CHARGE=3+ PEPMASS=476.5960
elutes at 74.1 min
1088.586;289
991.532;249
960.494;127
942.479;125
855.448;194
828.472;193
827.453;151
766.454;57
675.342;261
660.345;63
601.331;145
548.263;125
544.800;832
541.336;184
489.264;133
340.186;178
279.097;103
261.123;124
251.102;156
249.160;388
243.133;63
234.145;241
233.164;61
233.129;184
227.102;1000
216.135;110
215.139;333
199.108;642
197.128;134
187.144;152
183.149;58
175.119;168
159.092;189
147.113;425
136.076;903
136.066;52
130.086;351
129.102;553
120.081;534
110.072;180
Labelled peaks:
| m/z | ion |
|---|---|
| 129.102 | y1-H2O |
| 130.086 | y1-NH3 |
| 136.076 | imm. Y |
| 147.113 | y1 |
| 199.108 | a2 |
| 215.139 | internal EL-CO |
| 216.135 | y2-H2O |
| 227.102 | b2 |
| 233.129 | internal PY-CO |
| 234.145 | y2 |
| 243.133 | internal EL |
| 261.123 | internal PY |
| 340.186 | b3 |
| 541.336 | y5 |
| 544.800 | y9^2 |
| 548.263 | internal PYMR |
| 601.331 | y10^2 |
| 828.472 | y7 |
| 991.532 | y8 |
| 1088.586 | y9 |
Peptide: PELPYMRPPLSK - very strong
PTMs: none; Mass error: +1.3 ppm; Matched intensity: 68%; Backbone bonds with an ion: 7 of 11; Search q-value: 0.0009; Source protein: Apoptosis-inducing factor 1, mitochondrial (AIFM1, O95831); Location: 166-177; Neutral mass: 1426.766 Da; Peptide ends: one end was not made by the enzyme; Order taken from the database: P1-E2, M6-R7, P8-L10

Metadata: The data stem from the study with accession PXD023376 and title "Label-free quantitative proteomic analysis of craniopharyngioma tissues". organism=Homo sapiens. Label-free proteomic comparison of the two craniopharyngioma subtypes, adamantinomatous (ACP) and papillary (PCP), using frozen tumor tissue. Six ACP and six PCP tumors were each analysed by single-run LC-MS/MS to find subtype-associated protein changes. Experimental condition: material: tumor tissue; clinical group: papillary craniopharyngioma. The peptides come from proteins digested with trypsin. Acquisition details: instrument Q Exactive Plus, fragmentation HCD.